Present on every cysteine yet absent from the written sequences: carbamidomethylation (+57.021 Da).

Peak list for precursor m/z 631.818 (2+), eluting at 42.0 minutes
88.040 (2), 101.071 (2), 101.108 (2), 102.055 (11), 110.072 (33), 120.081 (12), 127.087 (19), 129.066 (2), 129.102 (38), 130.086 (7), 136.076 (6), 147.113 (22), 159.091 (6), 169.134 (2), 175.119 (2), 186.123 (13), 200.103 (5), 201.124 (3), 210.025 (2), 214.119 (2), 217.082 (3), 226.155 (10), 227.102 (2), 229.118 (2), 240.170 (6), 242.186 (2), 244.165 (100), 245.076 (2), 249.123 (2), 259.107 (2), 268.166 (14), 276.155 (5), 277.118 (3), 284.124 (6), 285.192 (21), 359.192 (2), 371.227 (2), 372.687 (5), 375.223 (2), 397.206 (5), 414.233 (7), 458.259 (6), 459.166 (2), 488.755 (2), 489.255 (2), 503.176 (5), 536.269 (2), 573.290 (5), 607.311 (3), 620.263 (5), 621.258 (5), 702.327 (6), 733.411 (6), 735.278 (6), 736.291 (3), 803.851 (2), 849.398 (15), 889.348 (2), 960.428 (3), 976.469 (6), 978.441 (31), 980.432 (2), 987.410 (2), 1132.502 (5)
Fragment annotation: 147.113 [y1 +K] | 244.165 [y2 +P] | 359.192 [y3 +D] | 458.259 [y4 +V] | 573.290 [y5 +D] | 702.327 [y6 +E] | 849.398 [y7 +F] | 978.441 [y8 +E] | 285.192 [b2 +[Carbamyl]-IK] | 414.233 [b3 +E] | 130.086 [y1-NH3] | 226.155 [y2-H2O] | 960.428 [y8-H2O] | 268.166 [b2-NH3] | 397.206 [b3-NH3] | 129.102 [a1] | 217.082 [internal ED-CO] | 245.076 [internal ED] | 249.123 [internal EF-CO] | 259.107 [internal EF-H2O] | 277.118 [internal EF] | 88.040 [imm. D] | 101.108 [imm. K] | 102.055 [imm. E] | 120.081 [imm. F]
Rank 1: [Carbamyl]-IKEFEDVDPK
Match confidence: almost certain, 99%
Other possibilities: none close
Modified residues: carbamylation on the N-terminus
Formula: C56H87N13O20
Theoretical neutral mass: 1261.6190 Da
Cleavages seen: 8 of 9
Protein match: Transcription initiation factor TFIID subunit 3 (TAF3, Q5VWG9)
Position in protein: 592-601
Species: Homo sapiens
Measured neutral mass: 1261.621 Da
Residues whose order the peaks leave open: I1-K2

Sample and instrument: This sample is of Homo sapiens origin. Conditions of this sample: strain: LoVo. The proteins underwent trypsin digestion. Spectra were acquired by HCD fragmentation.